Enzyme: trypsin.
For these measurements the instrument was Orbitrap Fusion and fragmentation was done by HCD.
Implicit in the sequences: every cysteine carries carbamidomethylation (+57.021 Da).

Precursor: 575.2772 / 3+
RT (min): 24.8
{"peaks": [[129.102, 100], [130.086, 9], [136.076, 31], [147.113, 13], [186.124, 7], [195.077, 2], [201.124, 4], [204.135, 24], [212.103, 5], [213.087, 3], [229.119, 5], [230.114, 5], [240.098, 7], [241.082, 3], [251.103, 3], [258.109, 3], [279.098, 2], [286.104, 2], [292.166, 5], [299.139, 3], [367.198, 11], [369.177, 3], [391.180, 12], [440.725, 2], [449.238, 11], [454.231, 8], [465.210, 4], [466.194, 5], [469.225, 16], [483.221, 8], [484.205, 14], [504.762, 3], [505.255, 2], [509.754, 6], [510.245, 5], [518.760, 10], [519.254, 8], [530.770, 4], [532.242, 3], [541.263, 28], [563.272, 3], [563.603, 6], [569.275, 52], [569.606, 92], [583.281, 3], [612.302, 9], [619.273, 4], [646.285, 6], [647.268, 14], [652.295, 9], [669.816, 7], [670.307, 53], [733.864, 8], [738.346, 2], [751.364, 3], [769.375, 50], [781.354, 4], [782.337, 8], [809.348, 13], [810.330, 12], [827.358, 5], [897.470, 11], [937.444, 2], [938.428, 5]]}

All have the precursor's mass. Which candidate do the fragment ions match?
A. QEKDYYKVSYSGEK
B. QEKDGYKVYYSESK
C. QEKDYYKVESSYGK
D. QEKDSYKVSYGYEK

Answer: C, QEKDYYKVESSYGK.

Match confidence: confident, 99%
What each peak is: {"y1-H2O": 129.102, "y1-NH3": 130.086, "Y immonium": 136.076, "y1": 147.113, "y2-H2O": 186.124, "int. VE-CO": 201.124, "y2": 204.135, "int. VE": 229.119, "a2": 230.114, "b2-H2O": 240.098, "b2-NH3": 241.082, "int. SY": 251.103, "b2": 258.109, "int. DY": 279.098, "int. YK": 292.166, "y3": 367.198, "b3-NH3": 369.177, "y8-NH3 2+": 440.725, "y8 2+": 449.238, "y4": 454.231, "b7-H2O 2+": 469.225, "b4-H2O": 483.221, "b4-NH3": 484.205, "b8-H2O 2+": 518.760, "b8-NH3 2+": 519.254, "y9 2+": 530.770, "y5": 541.263, "prec-H2O 3+": 569.275, "prec-NH3 3+": 569.606, "b9-H2O 2+": 583.281, "y10 2+": 612.302, "b5-H2O": 646.285, "b5-NH3": 647.268, "y6-H2O": 652.295, "y11 2+": 669.816, "y6": 670.307, "y12 2+": 733.864, "y7-H2O": 751.364, "y7": 769.375, "b6-H2O": 809.348, "b6-NH3": 810.330, "b6": 827.358, "y8": 897.470, "b7-H2O": 937.444, "b7-NH3": 938.428}